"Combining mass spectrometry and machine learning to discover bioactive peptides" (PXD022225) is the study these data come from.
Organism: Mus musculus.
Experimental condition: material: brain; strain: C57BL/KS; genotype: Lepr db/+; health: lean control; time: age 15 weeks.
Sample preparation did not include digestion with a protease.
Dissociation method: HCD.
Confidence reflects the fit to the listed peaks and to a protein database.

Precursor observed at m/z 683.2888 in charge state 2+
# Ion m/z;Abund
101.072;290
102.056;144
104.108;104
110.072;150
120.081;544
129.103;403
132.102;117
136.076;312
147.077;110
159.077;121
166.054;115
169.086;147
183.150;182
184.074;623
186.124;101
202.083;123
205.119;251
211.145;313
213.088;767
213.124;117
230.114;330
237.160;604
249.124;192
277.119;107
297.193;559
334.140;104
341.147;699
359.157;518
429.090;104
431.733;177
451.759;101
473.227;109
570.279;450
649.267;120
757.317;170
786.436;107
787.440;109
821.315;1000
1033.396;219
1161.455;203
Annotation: 101.07: imm Q, 102.06: imm E, 120.08: imm F, 205.12: y2+, 334.14: internal FEG, 341.15: internal PDQ, 649.27: b6+, 757.32: b8-CH4SO+, 821.32: b8+, 1033.40: b10+, 1161.46: b11+
Sequence: M(+15.99)PFEGAGDPDQVS (confidence 0.90)
Modified residues: oxidation on M1 | Molecular formula: C57H84N14O23S | Share of listed intensity explained: 34% | Bond coverage: 4 of 12 | Protein: VIP peptides (Vip, P32648) | Residues: 41-53 | Neutral mass: 1364.563 Da